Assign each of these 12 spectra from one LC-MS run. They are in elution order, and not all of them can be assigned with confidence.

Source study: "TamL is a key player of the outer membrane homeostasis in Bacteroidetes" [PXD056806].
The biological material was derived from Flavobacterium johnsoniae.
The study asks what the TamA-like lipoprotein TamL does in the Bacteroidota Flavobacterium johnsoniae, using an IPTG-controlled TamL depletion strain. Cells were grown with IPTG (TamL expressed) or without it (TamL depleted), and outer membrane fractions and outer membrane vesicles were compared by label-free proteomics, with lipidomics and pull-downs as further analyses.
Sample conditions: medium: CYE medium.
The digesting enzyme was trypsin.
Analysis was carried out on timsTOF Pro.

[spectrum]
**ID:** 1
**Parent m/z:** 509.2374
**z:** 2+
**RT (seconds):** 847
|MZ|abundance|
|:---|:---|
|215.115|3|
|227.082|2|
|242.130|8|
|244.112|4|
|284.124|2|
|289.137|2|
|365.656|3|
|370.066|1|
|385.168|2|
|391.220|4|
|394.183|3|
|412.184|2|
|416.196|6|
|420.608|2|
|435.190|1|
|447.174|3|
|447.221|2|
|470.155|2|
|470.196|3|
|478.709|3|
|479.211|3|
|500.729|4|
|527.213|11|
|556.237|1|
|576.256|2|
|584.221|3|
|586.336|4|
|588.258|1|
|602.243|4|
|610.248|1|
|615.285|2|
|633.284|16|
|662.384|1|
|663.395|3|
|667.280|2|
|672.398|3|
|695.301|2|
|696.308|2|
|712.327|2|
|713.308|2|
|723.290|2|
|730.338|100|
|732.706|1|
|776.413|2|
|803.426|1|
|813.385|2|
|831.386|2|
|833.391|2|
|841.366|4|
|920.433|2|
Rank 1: WTPGEQN(+0.98)GK
P(correct): 80%
Competing matches: WTPGEQ(+0.98)NGK (20%)
Labelled peaks, assuming the first: 284.124 internal-PGE | 412.184 internal-PGEQ | 416.196 y8²⁺ | 447.221 y4 | 527.213 internal-PGEQN(+0.98) | 633.284 y6 | 712.327 y7-H2O | 713.308 y7-NH3 | 730.338 y7 | 831.386 y8

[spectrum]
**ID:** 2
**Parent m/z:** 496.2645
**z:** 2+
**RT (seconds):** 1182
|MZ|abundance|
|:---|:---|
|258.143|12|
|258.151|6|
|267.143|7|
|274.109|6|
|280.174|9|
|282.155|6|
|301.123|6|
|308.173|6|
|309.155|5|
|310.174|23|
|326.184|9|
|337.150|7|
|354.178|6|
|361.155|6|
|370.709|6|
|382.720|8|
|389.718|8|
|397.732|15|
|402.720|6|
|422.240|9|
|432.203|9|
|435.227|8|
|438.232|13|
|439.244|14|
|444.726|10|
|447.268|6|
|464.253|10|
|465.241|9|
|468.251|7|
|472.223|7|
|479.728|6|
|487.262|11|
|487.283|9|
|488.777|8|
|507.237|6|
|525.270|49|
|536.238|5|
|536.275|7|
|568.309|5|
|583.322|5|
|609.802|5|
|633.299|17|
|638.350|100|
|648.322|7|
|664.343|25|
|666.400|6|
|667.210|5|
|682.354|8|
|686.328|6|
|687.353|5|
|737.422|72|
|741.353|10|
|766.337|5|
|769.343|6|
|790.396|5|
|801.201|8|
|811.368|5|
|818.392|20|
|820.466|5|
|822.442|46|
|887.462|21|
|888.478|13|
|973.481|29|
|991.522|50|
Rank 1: NGT(-18.01)VISQYK
P(correct): 90%
Competing matches: none
Calculated monoisotopic mass: 990.5134 Da; Explained intensity: 47%
Labelled peaks: 310.174 y2 | 326.184 a4 | 337.150 b4-NH3 | 354.178 b4 | 438.232 y3 | 439.244 y8²⁺ | 487.262 prec-H2O²⁺ | 525.270 y4 | 536.275 b6-H2O | 638.350 y5 | 664.343 b7-H2O | 682.354 b7 | 737.422 y6 | 820.466 y7 | 991.522 prec

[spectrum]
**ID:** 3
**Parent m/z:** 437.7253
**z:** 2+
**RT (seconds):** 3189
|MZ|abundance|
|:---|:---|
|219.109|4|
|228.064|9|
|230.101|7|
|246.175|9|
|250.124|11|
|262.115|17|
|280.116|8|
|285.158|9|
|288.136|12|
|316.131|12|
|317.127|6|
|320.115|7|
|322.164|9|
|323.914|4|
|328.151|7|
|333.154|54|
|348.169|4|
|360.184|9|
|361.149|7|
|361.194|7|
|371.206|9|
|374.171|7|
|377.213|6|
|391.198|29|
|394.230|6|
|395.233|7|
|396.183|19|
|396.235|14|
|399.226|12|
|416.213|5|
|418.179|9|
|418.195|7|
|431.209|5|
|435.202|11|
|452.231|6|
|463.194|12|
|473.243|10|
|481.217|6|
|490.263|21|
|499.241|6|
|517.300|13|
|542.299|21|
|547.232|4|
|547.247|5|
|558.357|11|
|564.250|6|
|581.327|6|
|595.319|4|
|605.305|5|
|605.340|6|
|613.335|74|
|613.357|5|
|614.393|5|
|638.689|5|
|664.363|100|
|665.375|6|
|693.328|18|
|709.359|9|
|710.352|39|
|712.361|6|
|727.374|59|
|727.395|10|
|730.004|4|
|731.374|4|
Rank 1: FNAFFTK
P(correct): 90%
Competing matches: none
Calculated monoisotopic mass: 873.4385 Da; Explained intensity: 37%
Labelled peaks: 262.115 b2 | 316.131 b3-NH3 | 333.154 b3 | 377.213 y3-H2O | 395.233 y3 | 463.194 b4-NH3 | 542.299 y4 | 595.319 y5-H2O | 613.335 y5 | 709.359 y6-H2O | 710.352 y6-NH3 | 727.374 y6

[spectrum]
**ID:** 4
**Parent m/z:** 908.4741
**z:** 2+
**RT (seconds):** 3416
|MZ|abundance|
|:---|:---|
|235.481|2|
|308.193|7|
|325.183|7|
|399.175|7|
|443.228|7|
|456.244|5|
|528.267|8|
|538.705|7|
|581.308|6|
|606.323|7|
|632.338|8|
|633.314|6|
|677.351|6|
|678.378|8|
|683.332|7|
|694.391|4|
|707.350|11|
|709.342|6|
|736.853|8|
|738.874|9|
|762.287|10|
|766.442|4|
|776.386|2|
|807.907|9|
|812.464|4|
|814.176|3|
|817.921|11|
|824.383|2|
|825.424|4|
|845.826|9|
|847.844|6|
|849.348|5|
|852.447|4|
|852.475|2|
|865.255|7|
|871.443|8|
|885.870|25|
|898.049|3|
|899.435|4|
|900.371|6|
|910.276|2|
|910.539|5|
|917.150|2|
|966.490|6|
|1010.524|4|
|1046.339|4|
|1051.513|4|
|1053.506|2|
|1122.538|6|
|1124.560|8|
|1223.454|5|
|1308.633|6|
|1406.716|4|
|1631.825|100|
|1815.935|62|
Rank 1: AIPNLNAASGVTTYGRPN
P(correct): 45%
Competing matches: other (55%)
Labelled peaks: 325.183 internal-IPN | 443.228 y4 | 606.323 b6-NH3 | 677.351 b7-NH3 | 694.391 b7 | 707.350 y6 | 807.907 y16-NH3²⁺ | 852.447 b9 | 1051.513 y10 | 1122.538 y11 | 1631.825 y16 | 1815.935 prec

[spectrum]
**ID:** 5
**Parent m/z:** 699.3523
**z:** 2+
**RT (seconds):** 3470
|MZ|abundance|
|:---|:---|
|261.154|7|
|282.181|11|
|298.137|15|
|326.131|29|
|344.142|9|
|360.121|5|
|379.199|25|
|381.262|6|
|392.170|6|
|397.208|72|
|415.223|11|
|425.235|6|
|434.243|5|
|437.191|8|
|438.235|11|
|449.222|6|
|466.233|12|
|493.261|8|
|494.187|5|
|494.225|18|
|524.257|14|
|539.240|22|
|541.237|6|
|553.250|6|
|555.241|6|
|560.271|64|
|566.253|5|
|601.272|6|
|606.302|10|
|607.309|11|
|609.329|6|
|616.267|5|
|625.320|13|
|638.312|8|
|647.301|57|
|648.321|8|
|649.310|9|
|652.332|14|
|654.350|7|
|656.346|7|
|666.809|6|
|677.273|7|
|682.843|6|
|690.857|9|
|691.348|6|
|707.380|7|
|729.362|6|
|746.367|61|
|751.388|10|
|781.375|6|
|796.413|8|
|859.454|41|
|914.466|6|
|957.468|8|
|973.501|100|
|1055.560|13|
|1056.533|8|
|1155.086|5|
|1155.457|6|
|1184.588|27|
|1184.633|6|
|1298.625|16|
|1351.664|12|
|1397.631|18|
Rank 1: VD(-18.01)EVNLVSSYYK
P(correct): 50%
Competing matches: VDE(-18.01)VNLVSSYYK (40%)
Labelled peaks, assuming the first: 298.137 a3 | 326.131 b3 | 539.240 b5 | 560.271 y4 | 647.301 y5 | 652.332 b6 | 746.367 y6 | 751.388 b7 | 859.454 y7 | 973.501 y8 | 1055.560 y9-NH3 | 1184.588 y10-NH3 | 1298.625 y11

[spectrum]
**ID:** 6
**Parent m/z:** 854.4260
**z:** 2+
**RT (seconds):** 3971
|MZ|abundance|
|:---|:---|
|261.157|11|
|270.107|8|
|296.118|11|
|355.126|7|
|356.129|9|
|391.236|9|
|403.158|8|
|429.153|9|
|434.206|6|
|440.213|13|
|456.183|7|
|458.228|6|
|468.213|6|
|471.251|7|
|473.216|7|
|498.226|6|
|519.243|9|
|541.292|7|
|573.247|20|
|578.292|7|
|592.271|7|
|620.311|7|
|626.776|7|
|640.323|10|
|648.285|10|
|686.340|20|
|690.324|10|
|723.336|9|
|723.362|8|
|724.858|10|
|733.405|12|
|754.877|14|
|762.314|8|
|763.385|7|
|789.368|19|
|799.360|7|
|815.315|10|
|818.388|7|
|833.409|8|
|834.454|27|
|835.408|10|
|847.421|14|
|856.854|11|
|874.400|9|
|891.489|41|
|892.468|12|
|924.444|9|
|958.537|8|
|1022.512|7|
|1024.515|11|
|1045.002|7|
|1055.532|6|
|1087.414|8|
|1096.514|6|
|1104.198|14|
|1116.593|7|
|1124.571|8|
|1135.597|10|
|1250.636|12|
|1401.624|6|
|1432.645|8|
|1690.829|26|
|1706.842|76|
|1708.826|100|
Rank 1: SLEQDLMGN(+0.98)STTAVIK
P(correct): 75%
Competing matches: other (25%)
Labelled peaks: 440.213 b4-H2O | 458.228 b4 | 573.247 b5 | 686.340 b6 | 799.360 b7-H2O | 834.454 y8 | 874.400 b8 | 891.489 y9 | 1022.512 y10 | 1135.597 y11 | 1250.636 y12

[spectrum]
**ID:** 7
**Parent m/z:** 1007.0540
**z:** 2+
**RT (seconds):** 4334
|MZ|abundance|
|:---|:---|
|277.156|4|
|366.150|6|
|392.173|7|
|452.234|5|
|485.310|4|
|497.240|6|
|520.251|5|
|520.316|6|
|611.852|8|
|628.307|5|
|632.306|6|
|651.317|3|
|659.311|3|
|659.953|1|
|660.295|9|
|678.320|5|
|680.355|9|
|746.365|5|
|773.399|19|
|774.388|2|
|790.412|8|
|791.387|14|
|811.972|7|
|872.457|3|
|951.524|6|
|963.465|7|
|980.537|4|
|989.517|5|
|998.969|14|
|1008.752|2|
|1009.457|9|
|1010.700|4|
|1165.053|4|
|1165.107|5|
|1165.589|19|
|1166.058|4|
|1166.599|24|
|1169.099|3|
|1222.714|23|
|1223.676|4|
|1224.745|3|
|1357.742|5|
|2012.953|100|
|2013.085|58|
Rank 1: IYN(+0.98)QGTIPTAIAINAVQPK
P(correct): 30%
Competing matches: IYNQ(+0.98)GTIPTAIAINAVQPK (25%); other (45%)
Labelled peaks, assuming the first: 277.156 b2 | 611.852 y12²⁺ | 660.295 b6-H2O | 678.320 b6 | 791.387 b7 | 1222.714 y12 | 1357.742 b13

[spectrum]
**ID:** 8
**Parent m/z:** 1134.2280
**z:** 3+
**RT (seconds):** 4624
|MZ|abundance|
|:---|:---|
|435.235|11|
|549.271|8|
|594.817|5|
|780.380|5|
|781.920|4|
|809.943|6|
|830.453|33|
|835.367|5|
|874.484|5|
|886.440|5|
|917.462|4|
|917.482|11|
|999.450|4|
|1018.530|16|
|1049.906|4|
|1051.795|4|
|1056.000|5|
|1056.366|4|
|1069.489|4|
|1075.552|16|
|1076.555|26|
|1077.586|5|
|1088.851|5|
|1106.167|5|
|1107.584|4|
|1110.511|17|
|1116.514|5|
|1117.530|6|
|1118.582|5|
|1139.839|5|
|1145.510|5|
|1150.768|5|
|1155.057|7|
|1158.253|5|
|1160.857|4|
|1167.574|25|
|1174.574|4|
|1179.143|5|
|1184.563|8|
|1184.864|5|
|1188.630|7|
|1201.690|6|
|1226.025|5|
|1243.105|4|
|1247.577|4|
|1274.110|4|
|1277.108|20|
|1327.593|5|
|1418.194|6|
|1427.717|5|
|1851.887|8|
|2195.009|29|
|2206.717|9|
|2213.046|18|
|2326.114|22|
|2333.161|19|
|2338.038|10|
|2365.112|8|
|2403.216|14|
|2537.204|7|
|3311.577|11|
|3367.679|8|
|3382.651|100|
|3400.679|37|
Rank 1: IGFTTNSNYAVTN(+0.98)GDNIGTGTILGTSPLANPYR
P(correct): 50%
Competing matches: IGFTTNSNYAVTNGDN(+0.98)IGTGTILGTSPLANPYR (15%); other (35%)
Labelled peaks, assuming the first: 435.235 y3 | 549.271 y4 | 594.817 y11²⁺ | 830.453 y7 | 917.482 y8 | 1018.530 y9 | 1069.489 b10 | 1075.552 y10 | 1188.630 y11 | 2195.009 b22-H2O | 2213.046 b22 | 2326.114 b23 | 2365.112 b24-H2O | 2403.216 y24 | 3400.679 prec

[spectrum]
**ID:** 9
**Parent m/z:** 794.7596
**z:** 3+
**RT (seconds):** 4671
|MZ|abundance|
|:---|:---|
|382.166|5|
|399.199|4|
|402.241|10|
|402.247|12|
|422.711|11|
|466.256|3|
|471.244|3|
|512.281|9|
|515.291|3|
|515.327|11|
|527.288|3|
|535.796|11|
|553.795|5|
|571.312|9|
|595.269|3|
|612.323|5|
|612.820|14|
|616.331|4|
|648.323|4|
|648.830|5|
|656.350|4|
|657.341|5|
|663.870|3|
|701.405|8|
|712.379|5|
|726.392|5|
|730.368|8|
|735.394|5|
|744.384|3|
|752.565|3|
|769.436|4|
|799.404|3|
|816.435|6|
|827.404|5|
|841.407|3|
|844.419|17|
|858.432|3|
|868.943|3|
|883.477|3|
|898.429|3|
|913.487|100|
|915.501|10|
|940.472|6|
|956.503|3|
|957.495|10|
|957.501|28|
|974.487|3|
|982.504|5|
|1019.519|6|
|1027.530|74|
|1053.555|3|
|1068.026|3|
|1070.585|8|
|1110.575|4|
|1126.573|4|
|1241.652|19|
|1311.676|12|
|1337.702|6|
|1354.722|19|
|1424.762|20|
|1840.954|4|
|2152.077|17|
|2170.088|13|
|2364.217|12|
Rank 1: no reliable match

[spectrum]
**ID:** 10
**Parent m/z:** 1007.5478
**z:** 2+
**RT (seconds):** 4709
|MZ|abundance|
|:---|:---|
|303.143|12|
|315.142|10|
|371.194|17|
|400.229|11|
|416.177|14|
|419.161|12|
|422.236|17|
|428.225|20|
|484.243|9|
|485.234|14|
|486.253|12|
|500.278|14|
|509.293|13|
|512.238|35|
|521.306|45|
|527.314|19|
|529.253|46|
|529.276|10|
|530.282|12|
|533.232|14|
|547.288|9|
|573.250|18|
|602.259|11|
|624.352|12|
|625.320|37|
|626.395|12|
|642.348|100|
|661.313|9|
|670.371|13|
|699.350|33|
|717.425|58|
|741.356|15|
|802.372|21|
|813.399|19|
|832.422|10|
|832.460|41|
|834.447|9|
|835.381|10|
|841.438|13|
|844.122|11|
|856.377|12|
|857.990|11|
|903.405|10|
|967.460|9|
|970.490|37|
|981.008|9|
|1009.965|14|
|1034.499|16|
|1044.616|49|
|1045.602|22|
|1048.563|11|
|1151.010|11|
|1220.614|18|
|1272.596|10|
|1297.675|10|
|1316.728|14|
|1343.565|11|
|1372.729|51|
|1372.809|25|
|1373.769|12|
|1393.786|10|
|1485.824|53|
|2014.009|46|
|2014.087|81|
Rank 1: DSVNIIGN(+0.98)GVVIDPVVFQK
P(correct): 65%
Competing matches: other (35%)
Labelled peaks: 371.194 internal-N(+0.98)GVV | 416.177 b4 | 422.236 y3 | 512.238 b5-NH3 | 521.306 y4 | 529.253 b5 | 625.320 b6-NH3 | 642.348 b6 | 717.425 y6 | 832.460 y7 | 970.490 b10 | 1044.616 y9 | 1297.675 b13 | 1372.729 y13 | 1485.824 y14 | 2014.087 prec

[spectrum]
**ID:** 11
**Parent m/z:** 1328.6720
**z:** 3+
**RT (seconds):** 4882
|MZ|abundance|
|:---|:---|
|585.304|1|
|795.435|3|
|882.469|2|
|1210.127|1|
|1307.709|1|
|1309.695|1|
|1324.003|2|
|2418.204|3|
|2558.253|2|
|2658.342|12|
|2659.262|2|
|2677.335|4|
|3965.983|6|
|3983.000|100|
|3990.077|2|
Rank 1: TTVTNFGLAHVANVDPFYNTALAGSNPNLTSPLSFGFK via the M+1 peak
P(correct): 55%
Competing matches: other (45%)
Labelled peaks: 585.304 y5 | 795.435 y7 | 882.469 y8 | 1307.709 y12 | 2418.204 b23 | 2558.253 y24 | 2659.262 b26-NH3 | 3983.000 prec

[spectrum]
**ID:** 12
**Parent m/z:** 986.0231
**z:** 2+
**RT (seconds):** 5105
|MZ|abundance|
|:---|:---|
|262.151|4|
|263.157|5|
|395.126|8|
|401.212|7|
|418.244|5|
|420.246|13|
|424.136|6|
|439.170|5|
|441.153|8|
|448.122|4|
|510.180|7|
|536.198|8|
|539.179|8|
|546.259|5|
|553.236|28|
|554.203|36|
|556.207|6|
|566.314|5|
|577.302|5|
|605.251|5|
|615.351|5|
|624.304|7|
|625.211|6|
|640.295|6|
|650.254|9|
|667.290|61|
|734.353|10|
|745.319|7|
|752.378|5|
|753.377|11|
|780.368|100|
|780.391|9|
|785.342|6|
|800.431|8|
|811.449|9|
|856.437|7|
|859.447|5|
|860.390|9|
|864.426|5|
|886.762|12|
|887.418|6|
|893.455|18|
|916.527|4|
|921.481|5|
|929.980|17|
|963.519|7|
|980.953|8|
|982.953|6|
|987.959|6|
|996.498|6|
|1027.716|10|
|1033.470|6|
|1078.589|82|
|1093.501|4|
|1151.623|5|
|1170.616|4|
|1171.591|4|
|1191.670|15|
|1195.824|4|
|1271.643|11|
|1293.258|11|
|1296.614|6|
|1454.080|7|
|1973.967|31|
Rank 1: not identified